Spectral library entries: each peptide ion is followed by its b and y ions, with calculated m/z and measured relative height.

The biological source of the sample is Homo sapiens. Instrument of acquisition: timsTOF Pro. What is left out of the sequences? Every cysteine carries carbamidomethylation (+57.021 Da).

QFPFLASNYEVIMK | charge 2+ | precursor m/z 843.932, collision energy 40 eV
1054.524 (1.00) y9
278.153 (0.98) y2
619.348 (0.80) y5
391.237 (0.71) y3
633.340 (0.70) b5
983.487 (0.67) y8
896.455 (0.63) y7
1314.676 (0.58) y11
490.306 (0.52) y4
1411.729 (0.48) y12
1167.608 (0.44) y10

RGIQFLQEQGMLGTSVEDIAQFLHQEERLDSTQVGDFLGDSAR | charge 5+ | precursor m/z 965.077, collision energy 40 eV
644.827 (1.00) b11²⁺
579.307 (0.97) b10²⁺
701.369 (0.92) b12²⁺
715.425 (0.84) b6
618.321 (0.62) y6
1130.533 (0.62) y20²⁺
455.272 (0.43) b4
505.237 (0.43) y5
602.341 (0.41) b5
1260.609 (0.41) y22²⁺
214.130 (0.37) b2
729.880 (0.35) b13²⁺
765.389 (0.32) y7
780.404 (0.32) b14²⁺
1288.647 (0.32) b11
1157.606 (0.31) b10
997.974 (0.28) y18²⁺
843.484 (0.27) b7
550.796 (0.26) b9²⁺
972.526 (0.26) b8
937.437 (0.24) y9
486.767 (0.23) b8²⁺
880.416 (0.22) y8
1187.075 (0.16) y21²⁺
1100.585 (0.11) b9
1164.564 (0.09) y11

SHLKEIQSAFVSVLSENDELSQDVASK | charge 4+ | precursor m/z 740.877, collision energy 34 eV
734.368 (1.00) y7
571.304 (0.74) b10²⁺
770.430 (0.61) b14²⁺
993.002 (0.56) b18²⁺
620.838 (0.48) b11²⁺
647.336 (0.45) y6
1057.524 (0.44) b19²⁺
847.452 (0.38) y8
664.354 (0.36) b12²⁺
1279.125 (0.36) b23²⁺
983.984 (0.35) y18²⁺
813.946 (0.33) b15²⁺
519.277 (0.32) y5
497.769 (0.30) b9²⁺
404.250 (0.30) y4
1334.607 (0.28) y12
994.532 (0.27) b9
305.182 (0.24) y3
976.495 (0.23) y9
1205.564 (0.21) y11
836.462 (0.18) b7
923.495 (0.12) b8
1091.521 (0.10) y10
713.888 (0.09) b13²⁺
667.807 (0.04) y12²⁺

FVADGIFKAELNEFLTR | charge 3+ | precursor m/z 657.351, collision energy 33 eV
862.454 (1.00) y15²⁺
779.405 (0.36) y6
665.362 (0.35) y5
536.319 (0.32) y4
684.370 (0.30) y11²⁺
1092.568 (0.29) y9
276.167 (0.25) y2
610.835 (0.23) y10²⁺
769.422 (0.23) y13²⁺
475.261 (0.22) b9²⁺
1021.531 (0.21) y8
826.936 (0.18) y14²⁺
318.181 (0.18) b3
247.144 (0.16) b2
911.989 (0.16) y16²⁺
1220.663 (0.15) y10
603.314 (0.14) b6
389.251 (0.14) y3
539.782 (0.13) b10²⁺
740.912 (0.13) y12²⁺
892.489 (0.09) y7
878.477 (0.09) b8
1367.732 (0.08) y11
433.208 (0.08) b4
750.382 (0.07) b7
1191.641 (0.05) b11
1078.557 (0.02) b10
949.514 (0.01) b9